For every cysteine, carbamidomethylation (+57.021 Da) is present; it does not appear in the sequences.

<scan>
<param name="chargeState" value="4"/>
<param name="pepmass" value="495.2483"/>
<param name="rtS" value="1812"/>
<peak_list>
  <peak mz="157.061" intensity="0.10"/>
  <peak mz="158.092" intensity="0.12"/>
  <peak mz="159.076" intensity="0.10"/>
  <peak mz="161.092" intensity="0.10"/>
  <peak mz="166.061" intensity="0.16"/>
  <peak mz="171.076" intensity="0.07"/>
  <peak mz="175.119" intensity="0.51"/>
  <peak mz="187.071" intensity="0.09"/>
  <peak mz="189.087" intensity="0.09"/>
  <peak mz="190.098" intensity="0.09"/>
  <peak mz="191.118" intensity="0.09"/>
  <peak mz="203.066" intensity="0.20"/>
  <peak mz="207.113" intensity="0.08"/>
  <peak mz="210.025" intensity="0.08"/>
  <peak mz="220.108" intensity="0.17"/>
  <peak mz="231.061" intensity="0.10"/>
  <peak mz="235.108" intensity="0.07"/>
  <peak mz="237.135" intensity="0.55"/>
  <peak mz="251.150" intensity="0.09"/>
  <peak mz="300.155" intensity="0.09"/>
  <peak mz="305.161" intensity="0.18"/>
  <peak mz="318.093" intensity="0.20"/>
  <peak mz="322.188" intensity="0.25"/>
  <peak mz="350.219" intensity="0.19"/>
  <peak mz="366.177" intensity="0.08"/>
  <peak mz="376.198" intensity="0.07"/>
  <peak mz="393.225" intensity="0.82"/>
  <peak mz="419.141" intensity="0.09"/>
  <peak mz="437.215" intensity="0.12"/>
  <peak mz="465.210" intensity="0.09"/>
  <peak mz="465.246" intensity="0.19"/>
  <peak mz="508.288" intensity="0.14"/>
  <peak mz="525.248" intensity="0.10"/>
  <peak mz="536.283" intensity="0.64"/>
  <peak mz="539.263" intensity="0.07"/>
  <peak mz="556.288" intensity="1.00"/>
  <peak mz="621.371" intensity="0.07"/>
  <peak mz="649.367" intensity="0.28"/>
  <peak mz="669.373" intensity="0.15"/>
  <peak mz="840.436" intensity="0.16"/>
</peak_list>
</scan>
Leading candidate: VHLDAITSDDAGNIYAFR
Confidence in the match: firm, 99%
Elemental formula: C87H132N24O29; Matched intensity: 90%; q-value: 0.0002; Order taken from the database: V1-H2, T7-A11, G12-N13
Interpreted peaks:
y1-17 158.092
internal DA-28 159.076
internal TS-28 161.092
internal TS-18 171.076
y1 175.119
internal DA 187.071
internal TS 189.087
internal SD 203.066
internal YA-28 207.113
internal DD 231.061
internal YA 235.108
b2 237.135
internal HL 251.150
internal LDA 300.155
y2-17 305.161
internal SDD 318.093
y2 322.188
b3 350.219
internal HLD 366.177
y3-17 376.198
y3 393.225
internal TSDD 419.141
internal HLDA 437.215
b4 465.246
a5 508.288
b10-18^2 525.248
b5 536.283
y4-17 539.263
y4 556.288
a6 621.371
b6 649.367
y5 669.373
y7 840.436

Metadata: Digest: trypsin. Measured on Q Exactive (HCD).